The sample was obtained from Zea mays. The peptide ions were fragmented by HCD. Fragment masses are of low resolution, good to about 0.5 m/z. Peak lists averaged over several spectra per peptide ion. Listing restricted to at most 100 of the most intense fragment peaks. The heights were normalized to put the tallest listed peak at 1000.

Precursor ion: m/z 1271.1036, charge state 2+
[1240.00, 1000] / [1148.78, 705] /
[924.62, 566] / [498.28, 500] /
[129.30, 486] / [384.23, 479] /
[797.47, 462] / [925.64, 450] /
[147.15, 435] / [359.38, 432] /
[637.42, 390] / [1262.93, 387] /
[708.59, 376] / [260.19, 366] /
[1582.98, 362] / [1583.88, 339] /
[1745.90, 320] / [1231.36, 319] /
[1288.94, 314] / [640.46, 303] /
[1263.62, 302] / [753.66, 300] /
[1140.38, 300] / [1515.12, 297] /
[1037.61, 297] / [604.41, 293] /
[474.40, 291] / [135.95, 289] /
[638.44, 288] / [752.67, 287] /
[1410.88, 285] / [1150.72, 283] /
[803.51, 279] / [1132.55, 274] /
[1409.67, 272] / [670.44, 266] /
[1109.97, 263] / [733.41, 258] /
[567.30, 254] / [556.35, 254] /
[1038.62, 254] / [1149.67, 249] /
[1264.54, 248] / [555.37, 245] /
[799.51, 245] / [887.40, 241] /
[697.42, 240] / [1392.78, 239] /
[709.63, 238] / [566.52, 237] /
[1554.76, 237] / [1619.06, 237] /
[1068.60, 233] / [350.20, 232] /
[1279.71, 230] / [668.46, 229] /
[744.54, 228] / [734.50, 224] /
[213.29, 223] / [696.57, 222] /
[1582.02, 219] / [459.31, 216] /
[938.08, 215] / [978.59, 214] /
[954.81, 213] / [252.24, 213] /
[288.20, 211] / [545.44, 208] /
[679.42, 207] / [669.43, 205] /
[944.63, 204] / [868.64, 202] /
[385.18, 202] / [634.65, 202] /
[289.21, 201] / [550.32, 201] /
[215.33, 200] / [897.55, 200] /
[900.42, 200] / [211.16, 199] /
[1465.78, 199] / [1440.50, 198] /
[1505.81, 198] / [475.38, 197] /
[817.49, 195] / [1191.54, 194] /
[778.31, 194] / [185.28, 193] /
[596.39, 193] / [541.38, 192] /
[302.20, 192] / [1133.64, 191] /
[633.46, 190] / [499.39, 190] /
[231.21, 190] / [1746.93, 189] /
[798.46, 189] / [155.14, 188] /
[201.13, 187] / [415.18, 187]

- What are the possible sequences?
  M[Oxidation]VHNGIEYGDMQLISEAYDVLK
Estimated confidence: 0.99

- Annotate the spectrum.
  * 147.15 = y1
* 260.19 = y2
* 359.38 = y3
* 474.40 = y4
* 637.42 = y5
* 708.59 = y6
* 924.62 = y8
* 1037.61 = y9
* 1150.72 = y10
* 1409.67 = y12
* 384.23 = b3
* 498.28 = b4
* 555.37 = b5
* 668.46 = b6
* 797.47 = b7
* 1132.55 = b10
* 1263.62 = b11
* 1392.78 = y12-NH3
* 696.57 = b12^2 or y12-H2O^2
* 499.39 = b4 13C
* 798.46 = b7 13C
* 1264.54 = b11 13C

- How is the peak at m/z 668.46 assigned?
  You are looking at b6 at m/z 668.46, which corresponds to the first 6 residues (MVHNGI), charge 1+.

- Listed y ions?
  y1, y2, y3, y4, y5, y6, y8, y9, y10 and y12.

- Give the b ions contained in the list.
  b3, b4, b5, b6, b7, b10 and b11.